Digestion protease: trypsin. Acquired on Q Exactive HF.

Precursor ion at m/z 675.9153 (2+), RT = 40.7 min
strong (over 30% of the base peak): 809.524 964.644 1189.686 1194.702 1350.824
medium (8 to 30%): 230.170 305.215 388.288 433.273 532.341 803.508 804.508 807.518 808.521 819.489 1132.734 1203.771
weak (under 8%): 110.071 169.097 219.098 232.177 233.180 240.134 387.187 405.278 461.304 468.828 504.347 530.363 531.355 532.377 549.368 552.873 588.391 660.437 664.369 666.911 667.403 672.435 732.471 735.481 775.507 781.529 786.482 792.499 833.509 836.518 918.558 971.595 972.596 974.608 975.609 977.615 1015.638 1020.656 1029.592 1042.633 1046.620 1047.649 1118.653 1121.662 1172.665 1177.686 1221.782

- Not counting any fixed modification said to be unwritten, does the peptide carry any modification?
  Yes, list a TMTpro tag on the N-terminus and a TMTpro tag on K3.

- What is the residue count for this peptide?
  7 residues long.

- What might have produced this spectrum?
  (tmtpro)-QVK(tmtpro)PAAE (99%)

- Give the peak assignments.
  219.10 is y2; 240.13 is PAA internal; 305.22 is tag ion; 387.19 is y4; 405.28 is a1; 433.27 is b1; 504.35 is a2; 531.36 is b4++; 532.34 is b2; 666.91 is p-H2O++; 667.40 is p-NH3++; 672.44 is K(tmtpro)PAA internal; 819.49 is y5; 918.56 is y6; 964.64 is b3; 1132.73 is b5; 1203.77 is b6; 1350.82 is p